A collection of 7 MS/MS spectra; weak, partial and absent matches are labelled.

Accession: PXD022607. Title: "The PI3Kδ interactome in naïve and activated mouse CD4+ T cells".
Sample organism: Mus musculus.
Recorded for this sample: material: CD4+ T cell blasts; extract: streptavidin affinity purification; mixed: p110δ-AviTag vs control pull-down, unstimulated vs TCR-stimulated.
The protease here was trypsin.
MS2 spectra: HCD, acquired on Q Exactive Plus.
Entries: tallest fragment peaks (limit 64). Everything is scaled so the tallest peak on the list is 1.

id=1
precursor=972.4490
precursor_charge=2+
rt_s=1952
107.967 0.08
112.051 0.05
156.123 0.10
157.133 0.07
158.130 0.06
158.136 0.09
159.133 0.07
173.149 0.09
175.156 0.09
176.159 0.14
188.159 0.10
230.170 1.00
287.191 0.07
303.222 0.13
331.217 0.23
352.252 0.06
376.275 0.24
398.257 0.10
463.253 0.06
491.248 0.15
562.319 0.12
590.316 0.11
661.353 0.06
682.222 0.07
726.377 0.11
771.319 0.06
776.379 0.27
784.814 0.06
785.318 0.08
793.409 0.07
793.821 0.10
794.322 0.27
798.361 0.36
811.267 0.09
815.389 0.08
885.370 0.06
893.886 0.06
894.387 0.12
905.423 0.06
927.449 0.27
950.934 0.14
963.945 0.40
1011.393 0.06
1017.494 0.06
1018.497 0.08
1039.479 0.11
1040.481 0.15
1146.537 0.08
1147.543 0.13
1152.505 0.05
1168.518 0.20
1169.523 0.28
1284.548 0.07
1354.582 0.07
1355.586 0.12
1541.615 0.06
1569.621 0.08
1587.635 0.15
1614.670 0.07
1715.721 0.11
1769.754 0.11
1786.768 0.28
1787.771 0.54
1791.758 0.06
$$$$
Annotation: 230.170 is whole tag; 303.222 is a1; 331.217 is b1; 376.275 is y1; 463.253 is a2; 491.248 is b2; 562.319 is a3; 590.316 is b3; 661.353 is b4; 776.379 is b5; 784.814 is b12++; 785.318 is b12++ isotope; 793.409 is y5; 1017.494 is y7; 1168.518 is y8; 1169.523 is y8 isotope; 1354.582 is y10; 1355.586 is y10 isotope
Match: (tmt)-TC(cam)VADESHAGC(cam)EK(tmt) and a sodium ion in place of a proton (+21.982 Da), position not fixed by the fragments
Probability correct: 0.90
Alternative assignments: none
Neutral mass: 1942.883 Da

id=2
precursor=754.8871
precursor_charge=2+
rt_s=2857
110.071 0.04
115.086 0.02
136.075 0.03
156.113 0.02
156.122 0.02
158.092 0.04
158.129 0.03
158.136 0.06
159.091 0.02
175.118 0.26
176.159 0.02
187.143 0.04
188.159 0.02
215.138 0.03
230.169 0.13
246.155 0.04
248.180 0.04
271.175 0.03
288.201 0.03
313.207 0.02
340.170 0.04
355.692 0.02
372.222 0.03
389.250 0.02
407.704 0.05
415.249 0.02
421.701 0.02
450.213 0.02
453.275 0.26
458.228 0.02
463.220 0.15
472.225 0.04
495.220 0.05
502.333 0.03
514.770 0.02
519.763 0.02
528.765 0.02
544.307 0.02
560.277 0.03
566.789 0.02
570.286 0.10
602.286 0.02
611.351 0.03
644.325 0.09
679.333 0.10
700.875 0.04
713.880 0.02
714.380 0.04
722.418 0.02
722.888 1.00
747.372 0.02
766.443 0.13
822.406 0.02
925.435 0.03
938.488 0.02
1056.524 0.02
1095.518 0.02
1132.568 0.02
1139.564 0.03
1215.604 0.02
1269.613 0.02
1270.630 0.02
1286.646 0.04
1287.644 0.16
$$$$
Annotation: 110.071 is H immonium; 136.075 is Y immonium; 158.092 is y1-NH3; 175.118 is y1; 230.169 is whole tag; 271.175 is y2-NH3; 288.201 is y2; 372.222 is y3-NH3; 389.250 is y3; 495.220 is b6-H2O++; 502.333 is y4; 566.789 is y9++; 602.286 is b8-H2O++; 679.333 is b4-CH4SO; 722.888 is precursor-CH4SO++; 766.443 is y6; 938.488 is y8; 1056.524 is b7-CH4SO; 1132.568 is y9
Match: (tmt)-M(ox)H(cam)GDYTLTLR
Probability correct: 0.70
Alternative assignments: none
Neutral mass: 1507.760 Da

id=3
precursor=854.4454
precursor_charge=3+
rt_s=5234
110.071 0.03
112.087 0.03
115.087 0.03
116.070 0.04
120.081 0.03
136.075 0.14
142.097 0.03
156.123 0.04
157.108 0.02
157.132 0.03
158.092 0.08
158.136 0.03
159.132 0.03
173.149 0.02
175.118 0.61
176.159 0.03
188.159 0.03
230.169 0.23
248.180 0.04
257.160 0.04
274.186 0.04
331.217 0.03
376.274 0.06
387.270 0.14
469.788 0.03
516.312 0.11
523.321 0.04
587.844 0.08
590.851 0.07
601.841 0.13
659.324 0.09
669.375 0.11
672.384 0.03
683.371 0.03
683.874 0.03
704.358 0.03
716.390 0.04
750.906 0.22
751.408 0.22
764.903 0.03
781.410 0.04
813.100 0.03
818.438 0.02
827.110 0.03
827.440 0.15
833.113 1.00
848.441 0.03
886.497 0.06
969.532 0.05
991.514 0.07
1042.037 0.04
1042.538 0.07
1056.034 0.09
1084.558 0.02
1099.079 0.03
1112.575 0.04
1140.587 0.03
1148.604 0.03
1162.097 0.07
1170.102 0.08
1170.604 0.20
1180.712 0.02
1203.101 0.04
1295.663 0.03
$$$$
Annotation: 112.087 is R-NH3 immonium; 136.075 is Y immonium; 157.108 is y1-H2O; 158.092 is y1-NH3; 175.118 is y1; 230.169 is whole tag; 257.160 is y2-NH3; 274.186 is y2; 331.217 is b1; 387.270 is y3; 469.788 is b4++; 516.312 is y4; 601.841 is b6++; 683.371 is b7++; 683.874 is b7++ isotope; 716.390 is y6; 764.903 is b8++; 833.113 is precursor-CH4SO+++; 848.441 is precursor-H2O+++; 886.497 is y8; 969.532 is y9-CH4SO; 1295.663 is y11-CH4SO
Match: (tmt)-TK(tmt)YSLEYYM(ox)GLAEELVR and a sodium ion in place of a proton (+21.982 Da), position not fixed by the fragments
Probability correct: 0.90
Alternative assignments: none
Neutral mass: 2560.314 Da

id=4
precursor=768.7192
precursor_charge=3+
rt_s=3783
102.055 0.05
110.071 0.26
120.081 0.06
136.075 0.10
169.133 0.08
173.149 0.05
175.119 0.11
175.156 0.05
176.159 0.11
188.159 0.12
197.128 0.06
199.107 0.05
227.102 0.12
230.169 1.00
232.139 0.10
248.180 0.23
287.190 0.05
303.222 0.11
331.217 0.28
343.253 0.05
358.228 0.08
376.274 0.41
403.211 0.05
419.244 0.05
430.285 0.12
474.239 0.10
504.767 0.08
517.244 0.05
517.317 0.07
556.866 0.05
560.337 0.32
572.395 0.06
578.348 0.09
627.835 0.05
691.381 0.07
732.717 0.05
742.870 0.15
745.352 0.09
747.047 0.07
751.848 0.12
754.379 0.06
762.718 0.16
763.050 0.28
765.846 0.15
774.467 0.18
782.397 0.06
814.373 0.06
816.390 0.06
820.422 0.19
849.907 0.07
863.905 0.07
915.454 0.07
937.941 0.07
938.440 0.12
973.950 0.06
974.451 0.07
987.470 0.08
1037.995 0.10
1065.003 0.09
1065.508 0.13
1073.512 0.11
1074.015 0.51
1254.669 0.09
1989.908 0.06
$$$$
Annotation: 102.055 is E immonium; 230.169 is whole tag; 303.222 is a1; 331.217 is b1; 376.274 is y1; 430.285 is b2; 517.317 is b3; 691.381 is b5; 762.718 is precursor-H2O+++; 763.050 is precursor-H2O+++ isotope; 820.422 is b6; 987.470 is y15++
Match: (tmt)-TVSSSEVNVC(cam)SEPVWK(tmt) with a potassium ion in place of a proton (+37.956 Da); the site is not settled
Probability correct: 0.35
Alternative assignments: none
Neutral mass: 2303.136 Da

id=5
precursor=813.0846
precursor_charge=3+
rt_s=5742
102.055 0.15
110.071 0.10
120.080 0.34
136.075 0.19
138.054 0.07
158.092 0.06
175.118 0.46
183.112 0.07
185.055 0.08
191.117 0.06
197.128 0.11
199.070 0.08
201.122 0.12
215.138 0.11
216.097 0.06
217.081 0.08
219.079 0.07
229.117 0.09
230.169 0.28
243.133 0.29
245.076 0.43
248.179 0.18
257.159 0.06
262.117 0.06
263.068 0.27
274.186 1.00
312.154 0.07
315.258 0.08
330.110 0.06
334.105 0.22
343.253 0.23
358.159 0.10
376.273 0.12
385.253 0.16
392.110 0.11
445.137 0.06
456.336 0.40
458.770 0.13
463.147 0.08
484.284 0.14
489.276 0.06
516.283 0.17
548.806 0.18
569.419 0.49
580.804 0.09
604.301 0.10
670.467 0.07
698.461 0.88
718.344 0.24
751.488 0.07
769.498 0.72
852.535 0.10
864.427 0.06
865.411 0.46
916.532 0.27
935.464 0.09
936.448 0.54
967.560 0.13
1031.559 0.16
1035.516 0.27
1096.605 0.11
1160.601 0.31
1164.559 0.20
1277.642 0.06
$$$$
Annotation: 102.055 is E immonium; 120.080 is F immonium; 158.092 is y1-NH3; 175.118 is y1; 199.070 is N(deam)T-H2O internal; 201.122 is EV-CO internal; 215.138 is LE-CO internal; 216.097 is TN internal; 217.081 is N(deam)T internal; 219.079 is AM(ox) internal; 229.117 is EV internal; 230.169 is whole tag; 243.133 is LE internal; 245.076 is DE internal; 257.159 is y2-NH3; 262.117 is FN internal; 263.068 is M(ox)D internal; 274.186 is y2; 315.258 is a1; 334.105 is AM(ox)D internal; 343.253 is b1; 358.159 is DEL internal; 392.110 is M(ox)DE internal; 456.336 is b2; 463.147 is EAM(ox)D internal; 489.276 is y4; 569.419 is b3; 604.301 is y5; 670.467 is a4; 698.461 is b4; 718.344 is y6; 751.488 is b5-H2O; 769.498 is b5; 852.535 is b6-CH4SO; 865.411 is y7; 916.532 is b6; 936.448 is y8; 967.560 is b7-CH4SO; 1031.559 is b7; 1035.516 is y9; 1096.605 is b8-CH4SO; 1160.601 is b8; 1164.559 is y10; 1277.642 is y11
Match: (tmt)-LLLEAM(ox)DELEVAFNN(deam)TNVR
Probability correct: 0.55
Alternative assignments: (tmt)-LLLEAM(ox)DELEVAFNNTN(deam)VR, probability 0.45
These differ only in where the modification sits.
Neutral mass: 2436.232 Da

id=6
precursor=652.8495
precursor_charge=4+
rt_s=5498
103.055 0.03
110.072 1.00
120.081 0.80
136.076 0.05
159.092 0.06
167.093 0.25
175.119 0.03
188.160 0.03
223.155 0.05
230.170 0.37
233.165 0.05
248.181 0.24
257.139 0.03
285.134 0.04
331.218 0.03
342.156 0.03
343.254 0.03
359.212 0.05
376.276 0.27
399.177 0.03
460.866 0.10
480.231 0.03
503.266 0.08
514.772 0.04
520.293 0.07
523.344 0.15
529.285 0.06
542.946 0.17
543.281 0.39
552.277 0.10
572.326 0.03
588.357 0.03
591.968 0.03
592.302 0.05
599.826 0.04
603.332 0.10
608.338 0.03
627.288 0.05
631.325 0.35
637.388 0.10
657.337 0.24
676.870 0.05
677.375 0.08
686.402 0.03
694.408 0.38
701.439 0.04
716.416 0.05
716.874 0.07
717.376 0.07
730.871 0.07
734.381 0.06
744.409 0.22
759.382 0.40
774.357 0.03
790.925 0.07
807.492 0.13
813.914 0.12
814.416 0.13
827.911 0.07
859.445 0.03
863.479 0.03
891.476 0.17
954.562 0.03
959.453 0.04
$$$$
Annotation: 110.072 is H immonium; 120.081 is F immonium; 230.170 is whole tag; 257.139 is FH-CO internal; 285.134 is FH internal; 331.218 is a1; 342.156 is H(cam)F internal; 359.212 is b1; 376.276 is y1; 399.177 is FGH(cam) internal; 503.266 is b3; 514.772 is b7++; 523.344 is y2; 552.277 is b12+++; 603.332 is y8++; 631.325 is b4; 637.388 is y3; 676.870 is y9++; 677.375 is y4-NH3; 694.408 is y4; 716.416 is a5; 730.871 is b11++; 734.381 is y10++; 744.409 is b5; 790.925 is y11++; 807.492 is y5; 827.911 is b12++; 863.479 is a6; 891.476 is b6; 954.562 is y6
Match: (tmt)-ESGQLFHIDFGH(cam)FLGNFK(tmt)
Probability correct: 0.65
Alternative assignments: none
Neutral mass: 2607.369 Da

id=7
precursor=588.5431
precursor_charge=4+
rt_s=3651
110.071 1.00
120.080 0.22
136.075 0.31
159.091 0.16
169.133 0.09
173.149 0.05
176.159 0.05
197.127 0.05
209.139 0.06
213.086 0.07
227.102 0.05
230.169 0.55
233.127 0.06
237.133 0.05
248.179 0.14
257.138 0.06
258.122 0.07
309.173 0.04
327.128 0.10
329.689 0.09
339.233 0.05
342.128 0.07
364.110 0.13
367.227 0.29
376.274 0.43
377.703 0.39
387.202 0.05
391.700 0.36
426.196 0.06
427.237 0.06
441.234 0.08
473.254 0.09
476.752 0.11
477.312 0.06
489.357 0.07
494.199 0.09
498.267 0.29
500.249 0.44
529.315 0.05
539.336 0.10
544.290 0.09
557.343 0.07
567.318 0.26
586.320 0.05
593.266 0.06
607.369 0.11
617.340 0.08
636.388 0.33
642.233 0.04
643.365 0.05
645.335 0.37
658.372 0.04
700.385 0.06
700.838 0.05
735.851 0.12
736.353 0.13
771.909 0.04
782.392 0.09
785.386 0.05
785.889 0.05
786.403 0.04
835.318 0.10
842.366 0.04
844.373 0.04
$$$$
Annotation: 110.071 is H immonium; 120.080 is F immonium; 136.075 is Y immonium; 159.091 is W immonium; 209.139 is HV-CO internal; 213.086 is DP internal; 227.102 is PE internal; 230.169 is whole tag; 237.133 is HV internal; 258.122 is AW internal; 339.233 is a1; 342.128 is DPE internal; 364.110 is PED(na) internal; 367.227 is b1; 376.274 is y1; 387.202 is y4++; 391.700 is b4++; 441.234 is b5++; 476.752 is b6++; 498.267 is b2; 500.249 is y6++; 539.336 is y2; 617.340 is a3; 636.388 is y3; 645.335 is b3; 735.851 is y10++; 736.353 is y10++ isotope; 782.392 is b4; 785.386 is y11++; 785.889 is y11++ isotope
Match: (tmt)-HMFHVAWVDPEDPYK(tmt) with a sodium ion in place of a proton (+21.982 Da); the site is not settled
Probability correct: 0.90
Alternative assignments: none
Neutral mass: 2350.143 Da